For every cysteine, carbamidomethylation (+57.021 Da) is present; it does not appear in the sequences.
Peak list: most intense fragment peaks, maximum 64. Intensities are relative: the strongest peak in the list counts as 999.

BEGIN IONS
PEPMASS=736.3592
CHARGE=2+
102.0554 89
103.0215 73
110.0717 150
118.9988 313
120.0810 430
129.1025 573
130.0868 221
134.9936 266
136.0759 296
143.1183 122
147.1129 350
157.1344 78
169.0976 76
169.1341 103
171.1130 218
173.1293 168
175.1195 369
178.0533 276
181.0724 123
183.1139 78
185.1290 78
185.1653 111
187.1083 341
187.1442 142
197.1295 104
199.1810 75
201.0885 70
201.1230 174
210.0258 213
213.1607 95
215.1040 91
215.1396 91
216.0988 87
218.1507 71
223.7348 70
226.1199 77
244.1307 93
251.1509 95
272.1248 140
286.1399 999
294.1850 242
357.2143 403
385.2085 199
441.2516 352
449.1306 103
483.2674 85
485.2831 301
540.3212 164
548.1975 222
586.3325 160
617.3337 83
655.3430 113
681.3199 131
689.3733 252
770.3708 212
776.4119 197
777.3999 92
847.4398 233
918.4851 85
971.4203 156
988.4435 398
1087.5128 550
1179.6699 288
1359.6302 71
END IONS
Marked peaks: 286.1399 is b3, 129.1025 is y1-H2O, 1087.5128 is y8, 120.0810 is Imm-F, 357.2143 is a4, 988.4435 is y7, 441.2516 is y3, 147.1129 is y1, 294.1850 is y2, 548.1975 is int VW(+31.99)DD, 130.0868 is y1-NH3, 171.1130 is b2, 770.3708 is y6, 385.2085 is b4, 540.3212 is y4, 971.4203 is y7-NH3, 272.1248 is int GDV, 143.1183 is a2, 655.3430 is y5, 449.1306 is int W(+31.99)DD
Proposed sequence: LGDVVW(+31.99)DDVFFK
Assignment confidence: 90%
Mods: dioxidation on W6 | Formula: C70H98N14O21 | Calculated monoisotopic mass: 1470.7031 Da | Error: +0.5 ppm | Matched intensity: 49% | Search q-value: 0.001 | Protein: 1,3-beta-glucan synthase component FKS1 (FKS1, P38631) | Protein's organism: Saccharomyces cerevisiae

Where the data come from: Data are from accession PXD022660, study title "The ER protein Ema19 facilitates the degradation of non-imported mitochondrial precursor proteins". Organisms in this study: Chlamydomonas reinhardtii and Saccharomyces cerevisiae. Yeast grown in full glucose medium, glass-bead lysis, GFP-Trap pull-down, on-bead trypsin digest, C18 stage tips; 30 cm C18 column, 90 min gradient, Q Exactive HF, data-dependent top15 HCD. Sample details: material: cell lysate; medium: full medium with 2% glucose; extract: GFP-Trap co-immunoprecipitation, on-bead tryptic digest. Cleaved with trypsin. Instrument = Q Exactive HF. Note that fragments of known charge are reported as if singly charged.